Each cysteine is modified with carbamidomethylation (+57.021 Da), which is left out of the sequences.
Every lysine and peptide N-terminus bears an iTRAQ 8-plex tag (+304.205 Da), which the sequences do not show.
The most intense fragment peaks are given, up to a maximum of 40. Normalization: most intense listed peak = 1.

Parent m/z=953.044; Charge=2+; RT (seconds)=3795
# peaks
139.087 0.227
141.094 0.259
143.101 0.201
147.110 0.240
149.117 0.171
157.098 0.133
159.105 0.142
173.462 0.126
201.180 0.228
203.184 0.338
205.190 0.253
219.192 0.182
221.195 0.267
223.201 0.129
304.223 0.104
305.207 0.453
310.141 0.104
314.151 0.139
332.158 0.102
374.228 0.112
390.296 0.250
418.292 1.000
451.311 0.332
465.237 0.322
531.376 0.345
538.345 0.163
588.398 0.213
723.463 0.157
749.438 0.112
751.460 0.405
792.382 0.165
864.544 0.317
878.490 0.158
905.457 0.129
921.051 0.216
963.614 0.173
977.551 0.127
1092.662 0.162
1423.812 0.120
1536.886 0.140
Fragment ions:
  451.31 y1
  538.35 y2
  418.29 b1
  531.38 b2
  588.40 b3
  751.46 b4
  864.54 b5
  963.61 b6
  1092.66 b7
  749.44 y4-CH4SO
  977.55 y6-CH4SO
  390.30 a1
  723.46 a4
  921.05 precursor-CH4SO²⁺
  305.21 cleaved tag
Best hit: ILGYIVEM[Oxidation]QSK
Confidence: 0.99
Could also be: -
Mods: oxidation on M8
Calculated mass: 1904.0902 Da
Share of listed intensity explained: 50%
Bonds covered: 9 of 10
Order taken from the database: M8-Q9

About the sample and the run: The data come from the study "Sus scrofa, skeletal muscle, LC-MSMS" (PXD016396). Source species: Sus scrofa domesticus. Weaned piglets were fed a control diet (1.31% lysine), a lysine-deficient diet (0.83%), or a lysine-deficient diet followed by rescue with the control level, to test whether satellite cells and the mTORC1 pathway mediate lysine-driven muscle growth. Longissimus dorsi muscle from day 28 was analysed by 8-plex iTRAQ proteomics, with the three diet groups multiplexed in each run. Conditions of this sample: run type: fraction series; strain: Duroc x Landrace x Large White crossbred; material: longissimus dorsi skeletal muscle; multiplexed diets: control (1.31% lysine), lysine deficiency (0.83% lysine), lysine rescue, pooled reference; fraction: 8. Proteins were proteolysed with trypsin. The mass spectrometer used was Orbitrap Fusion, with HCD as the fragmentation method.